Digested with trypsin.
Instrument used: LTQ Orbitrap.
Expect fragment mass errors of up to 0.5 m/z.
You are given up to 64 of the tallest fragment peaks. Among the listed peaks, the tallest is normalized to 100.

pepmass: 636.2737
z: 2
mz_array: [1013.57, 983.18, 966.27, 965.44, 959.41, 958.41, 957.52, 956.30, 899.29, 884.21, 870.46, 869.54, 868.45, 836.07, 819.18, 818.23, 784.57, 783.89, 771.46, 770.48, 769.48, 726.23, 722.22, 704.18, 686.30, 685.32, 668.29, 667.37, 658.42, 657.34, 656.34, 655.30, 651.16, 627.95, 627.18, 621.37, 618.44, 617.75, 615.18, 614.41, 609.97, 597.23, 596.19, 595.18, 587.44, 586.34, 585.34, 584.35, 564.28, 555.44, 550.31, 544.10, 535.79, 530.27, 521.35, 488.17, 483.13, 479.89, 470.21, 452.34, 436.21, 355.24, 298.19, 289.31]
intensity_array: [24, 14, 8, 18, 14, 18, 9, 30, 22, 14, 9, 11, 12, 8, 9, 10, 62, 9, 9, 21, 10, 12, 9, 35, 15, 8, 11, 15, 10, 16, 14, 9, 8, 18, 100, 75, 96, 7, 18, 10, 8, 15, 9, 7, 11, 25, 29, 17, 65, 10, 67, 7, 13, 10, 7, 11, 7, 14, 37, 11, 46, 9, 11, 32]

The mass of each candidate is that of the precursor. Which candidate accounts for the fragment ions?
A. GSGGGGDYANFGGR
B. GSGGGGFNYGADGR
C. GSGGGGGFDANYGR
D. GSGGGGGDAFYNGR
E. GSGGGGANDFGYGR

Answer: A

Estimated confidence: 99%
What each peak is:
mz,ion
627.18,p-H2O^2
621.37,y6
550.31,y5
564.28,y12^2
784.57,y7
436.21,y4
470.21,b7-H2O
289.31,y3
956.30,y9
1013.57,y10
899.29,y8
965.44,b11-H2O
535.79,y11^2
298.19,b5-H2O
488.17,b7
355.24,b6-H2O
722.22,b9
966.27,b11-H2O 13C
651.16,b8